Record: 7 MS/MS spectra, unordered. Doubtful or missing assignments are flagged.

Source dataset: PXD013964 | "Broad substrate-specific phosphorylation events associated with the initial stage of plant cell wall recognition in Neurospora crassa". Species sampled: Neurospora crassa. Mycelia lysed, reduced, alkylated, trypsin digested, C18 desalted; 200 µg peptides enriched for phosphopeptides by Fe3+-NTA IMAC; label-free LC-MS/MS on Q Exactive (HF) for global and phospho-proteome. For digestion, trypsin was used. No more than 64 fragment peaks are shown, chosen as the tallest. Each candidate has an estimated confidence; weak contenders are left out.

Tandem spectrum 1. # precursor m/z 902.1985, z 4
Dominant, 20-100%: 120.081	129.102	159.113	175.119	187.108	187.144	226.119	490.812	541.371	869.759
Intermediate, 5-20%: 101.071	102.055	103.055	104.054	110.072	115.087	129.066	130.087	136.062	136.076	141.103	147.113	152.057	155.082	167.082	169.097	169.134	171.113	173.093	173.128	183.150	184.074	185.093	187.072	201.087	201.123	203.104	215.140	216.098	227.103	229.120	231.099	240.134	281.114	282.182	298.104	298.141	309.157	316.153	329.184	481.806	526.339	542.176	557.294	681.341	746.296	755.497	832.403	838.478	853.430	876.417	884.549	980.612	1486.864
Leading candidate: SVEGEEDIVDVTMGNTGSAKPTAS(+79.97)PAPQTLPALLK with an M+2 precursor (toss-up, 40%); alternatively SVEGEEDIVDVT(+79.97)MGNTGSAKPTASPAPQTLPALLK with an M+2 precursor (long shot, 20%); alternatively SVEGEEDIVDVTMGNTGS(+79.97)AKPTASPAPQTLPALLK with an M+2 precursor (long shot, 10%); alternatively SVEGEEDIVDVTMGNT(+79.97)GSAKPTASPAPQTLPALLK with an M+2 precursor (long shot, 10%)
Positional isomers that this scan does not fully resolve.
Explained peaks (first sequence): 101.071 imm(Q) | 102.055 imm(E) | 104.054 imm(M) | 129.102 y(1)-H2O | 130.087 y(1)-NH3 | 147.113 y(1) | 159.113 a(2) | 169.097 b(2)-H2O | 187.108 b(2) | 187.144 y(3)²⁺ | 216.098 internal GSA | 282.182 internal LPA | 298.141 b(3)-H2O | 316.153 b(3) | 481.806 y(9)-H2O²⁺ | 490.812 y(9)²⁺ | 526.339 y(10)²⁺ | 541.371 y(5) | 746.296 b(7) | 755.497 y(7) | 980.612 y(9) | 1486.864 y(15)-H3PO4

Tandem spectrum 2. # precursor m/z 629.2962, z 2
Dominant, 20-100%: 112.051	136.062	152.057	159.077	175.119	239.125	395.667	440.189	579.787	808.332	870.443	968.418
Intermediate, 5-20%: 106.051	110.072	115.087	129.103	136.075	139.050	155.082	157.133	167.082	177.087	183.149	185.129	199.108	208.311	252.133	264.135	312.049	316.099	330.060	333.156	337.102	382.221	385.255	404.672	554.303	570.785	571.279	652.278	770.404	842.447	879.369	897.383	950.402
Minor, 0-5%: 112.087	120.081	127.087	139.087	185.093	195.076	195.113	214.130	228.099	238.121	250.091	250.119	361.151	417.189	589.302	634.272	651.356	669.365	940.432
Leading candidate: RGS(+79.97)VTASSAALAS (likely, 80%); alternatively RGSVT(+79.97)ASSAALAS (long shot, 15%)
Positional isomers that this scan does not fully resolve.
From protein: Uncharacterized protein (NCU02526, Q7SHT7)
Protein's organism: Neurospora crassa
Explained peaks (first sequence): 106.051 y(1) | 112.087 imm(R-NH3) | 159.077 y(2)-H2O | 177.087 y(2) | 214.130 b(2) | 361.151 b(7)-H2O²⁺ | 382.221 b(4)-H3PO4 | 404.672 b(8)-H2O²⁺ | 440.189 b(9)-H2O²⁺ | 554.303 b(6)-H3PO4 | 634.272 b(6)-H2O | 652.278 b(6) | 808.332 b(8)-H2O | 870.443 b(10)-H3PO4 | 879.369 b(9)-H2O | 897.383 b(9) | 950.402 b(10)-H2O | 968.418 b(10)

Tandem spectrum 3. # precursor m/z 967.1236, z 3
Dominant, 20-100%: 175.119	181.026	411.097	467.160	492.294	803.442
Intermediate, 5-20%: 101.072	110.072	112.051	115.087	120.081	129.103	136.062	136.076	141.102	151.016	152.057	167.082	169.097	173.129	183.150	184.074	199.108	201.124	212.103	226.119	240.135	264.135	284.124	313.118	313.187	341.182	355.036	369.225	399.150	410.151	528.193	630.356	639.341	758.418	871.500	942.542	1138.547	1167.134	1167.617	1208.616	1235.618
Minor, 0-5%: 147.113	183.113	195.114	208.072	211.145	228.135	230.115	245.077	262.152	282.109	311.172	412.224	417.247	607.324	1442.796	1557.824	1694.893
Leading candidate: ETRS(+79.97)AS(+79.97)IAQVHDTATQVALQNVIER with an M+2 precursor (toss-up, 40%); alternatively ET(+79.97)RSAS(+79.97)IAQVHDTATQVALQNVIER with an M+2 precursor (long shot, 30%); alternatively ET(+79.97)RS(+79.97)ASIAQVHDTATQVALQNVIER with an M+2 precursor (long shot, 15%)
Positional isomers that this scan does not fully resolve.
From protein: 26S proteasome regulatory subunit RPN2 (rpn-2, Q7S0G3)
Protein's organism: Neurospora crassa
Explained peaks (first sequence): 101.072 imm(Q) | 110.072 imm(H) | 175.119 y(1) | 264.135 b(5)-H3PO4²⁺ | 313.118 b(5)²⁺ | 417.247 y(3) | 630.356 y(5) | 758.418 y(6) | 871.500 y(7) | 942.542 y(8) | 1442.796 y(13) | 1557.824 y(14) | 1694.893 y(15)

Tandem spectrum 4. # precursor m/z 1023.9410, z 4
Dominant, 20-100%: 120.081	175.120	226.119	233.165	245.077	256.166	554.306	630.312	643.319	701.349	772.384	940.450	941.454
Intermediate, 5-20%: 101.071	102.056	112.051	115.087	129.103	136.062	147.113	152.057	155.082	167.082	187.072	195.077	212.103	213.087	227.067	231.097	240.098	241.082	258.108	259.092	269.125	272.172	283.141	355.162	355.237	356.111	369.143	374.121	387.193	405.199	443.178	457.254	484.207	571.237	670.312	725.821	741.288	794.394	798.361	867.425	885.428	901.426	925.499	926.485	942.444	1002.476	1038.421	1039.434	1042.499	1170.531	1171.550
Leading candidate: unknown

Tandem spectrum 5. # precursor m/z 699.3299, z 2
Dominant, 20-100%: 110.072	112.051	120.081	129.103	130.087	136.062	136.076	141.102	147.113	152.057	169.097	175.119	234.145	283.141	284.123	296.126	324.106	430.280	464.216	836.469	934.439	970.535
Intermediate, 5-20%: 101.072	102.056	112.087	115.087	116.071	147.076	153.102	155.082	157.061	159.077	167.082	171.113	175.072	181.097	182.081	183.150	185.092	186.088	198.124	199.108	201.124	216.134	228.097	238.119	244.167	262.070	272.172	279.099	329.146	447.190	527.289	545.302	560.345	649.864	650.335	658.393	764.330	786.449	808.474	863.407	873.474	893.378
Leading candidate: SSAT(+79.97)PSQLDALAR with an M+1 precursor (very likely, 90%)
Modified residues: phosphorylation on T4
Elemental formula: C54H94N17O24P
Calculated mass: 1395.6395 Da
Intensity explained: 19%
Explained peaks: 101.072 imm(Q) | 112.087 imm(R-NH3) | 147.076 a(2) | 157.061 b(2)-H2O | 175.072 b(2) | 175.119 y(1) | 228.097 b(3)-H2O | 329.146 b(4)-H3PO4 | 430.280 y(4) | 527.289 y(5)-H2O | 545.302 y(5) | 658.393 y(6) | 786.449 y(7) | 873.474 y(8) | 970.535 y(9)

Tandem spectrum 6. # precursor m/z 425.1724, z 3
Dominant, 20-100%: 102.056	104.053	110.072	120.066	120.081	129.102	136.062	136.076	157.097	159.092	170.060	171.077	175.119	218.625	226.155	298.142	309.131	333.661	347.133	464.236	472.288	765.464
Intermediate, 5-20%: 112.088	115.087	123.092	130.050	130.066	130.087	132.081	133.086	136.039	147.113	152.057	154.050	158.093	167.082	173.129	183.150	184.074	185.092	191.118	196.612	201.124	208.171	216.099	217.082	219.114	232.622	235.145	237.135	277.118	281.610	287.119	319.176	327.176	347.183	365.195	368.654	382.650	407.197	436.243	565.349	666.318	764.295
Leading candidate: T(+79.97)RSHMAFENT (very likely, 85%); alternatively TRS(+79.97)HMAFENT (long shot, 10%)
Positional isomers that this scan does not fully resolve.
Modified residues: phosphorylation on T1
Elemental formula: C49H77N16O20PS
Calculated mass: 1272.4958 Da
Intensity explained: 38%
From protein: UTP--glucose-1-phosphate uridylyltransferase (NCU02797, Q7SEL5)
Protein's organism: Neurospora crassa
Peptide ends: one end was not made by the enzyme
Explained peaks (first sequence): 102.056 y(1)-H2O | 104.053 imm(M) | 110.072 imm(H) | 112.088 imm(R-NH3) | 120.066 y(1) | 120.081 imm(F) | 216.099 y(2)-H2O | 217.082 y(2)-NH3 | 232.622 b(4)-H3PO4²⁺ | 281.610 b(4)²⁺ | 298.142 b(5)-H3PO4²⁺ | 327.176 b(3)-H3PO4 | 333.661 b(6)-H3PO4²⁺ | 347.133 b(5)²⁺ | 382.650 b(6)²⁺ | 407.197 b(7)-H3PO4²⁺ | 464.236 b(4)-H3PO4 | 666.318 b(6)-H3PO4 | 764.295 b(6)

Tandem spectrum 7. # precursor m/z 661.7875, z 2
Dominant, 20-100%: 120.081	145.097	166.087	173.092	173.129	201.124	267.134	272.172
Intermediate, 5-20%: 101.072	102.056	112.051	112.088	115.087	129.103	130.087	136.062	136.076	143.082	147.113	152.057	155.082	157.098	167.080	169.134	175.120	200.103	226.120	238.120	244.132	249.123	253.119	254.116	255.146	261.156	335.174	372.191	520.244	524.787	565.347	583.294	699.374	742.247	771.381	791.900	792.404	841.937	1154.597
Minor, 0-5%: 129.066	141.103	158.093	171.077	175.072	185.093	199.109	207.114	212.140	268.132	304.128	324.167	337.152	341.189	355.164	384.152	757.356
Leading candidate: TAAQFSVSPS(+79.97)TF (likely, 75%); alternatively TAAQFSVS(+79.97)PSTF (long shot, 20%)
Positional isomers that this scan does not fully resolve.
From protein: 2-oxoglutarate reductase (NCU01439, Q7RWH3)
Protein's organism: Neurospora crassa
Explained peaks (first sequence): 101.072 imm(Q) | 120.081 imm(F) | 145.097 a(2) | 155.082 b(2)-H2O | 166.087 y(1) | 173.092 b(2) | 226.120 b(3)-H2O | 244.132 b(3) | 249.123 y(2)-H2O | 267.134 y(2) | 355.164 b(4)-NH3 | 372.191 b(4) | 520.244 y(5)-H3PO4 | 792.404 b(8)